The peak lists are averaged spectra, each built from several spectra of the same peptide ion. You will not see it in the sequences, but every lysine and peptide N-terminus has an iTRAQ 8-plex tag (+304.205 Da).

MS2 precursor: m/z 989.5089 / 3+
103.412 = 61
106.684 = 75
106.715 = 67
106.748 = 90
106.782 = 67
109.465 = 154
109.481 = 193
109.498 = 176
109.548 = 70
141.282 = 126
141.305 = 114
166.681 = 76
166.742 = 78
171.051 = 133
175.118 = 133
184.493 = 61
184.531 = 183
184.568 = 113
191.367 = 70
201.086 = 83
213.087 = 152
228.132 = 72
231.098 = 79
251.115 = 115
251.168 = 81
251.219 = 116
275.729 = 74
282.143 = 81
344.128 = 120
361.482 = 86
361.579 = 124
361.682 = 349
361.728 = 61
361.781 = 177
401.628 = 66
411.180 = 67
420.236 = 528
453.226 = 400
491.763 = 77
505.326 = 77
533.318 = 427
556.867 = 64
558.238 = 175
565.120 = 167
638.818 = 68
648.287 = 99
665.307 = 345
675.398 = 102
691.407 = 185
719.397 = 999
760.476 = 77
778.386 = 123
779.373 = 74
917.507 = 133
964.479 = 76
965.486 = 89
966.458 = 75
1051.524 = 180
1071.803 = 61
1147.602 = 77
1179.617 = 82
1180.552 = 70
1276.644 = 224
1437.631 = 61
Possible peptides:
1. DIWPTTEEIAEVVQSSVLPDMFR (confidence 0.99)
Bond coverage: 12 of 22 | Residues the ladder does not order: P4-T5, T6-E7, I9-Q14, S16-V17, P19-D20, M21-F22
Explained peaks: {"b3": 719.397, "b1": 420.236, "b2": 533.318, "y3": 453.226, "y5": 665.307, "b8": 1276.644, "a3": 691.407, "y9": 1051.524, "int. PTTEE": 558.238, "int. PD": 213.087, "b5": 917.507, "y1": 175.118, "y6": 778.386, "int. PDM": 344.128, "y5-NH3": 648.287, "y8 M+1": 965.486, "int. AE": 201.086, "int. TE": 231.098, "a2": 505.326, "b7": 1147.602, "y8": 964.479, "y17-NH3(2+)": 966.458, "int. VQ": 228.132}

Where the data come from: Taxon: Arabidopsis thaliana. These are HCD spectra.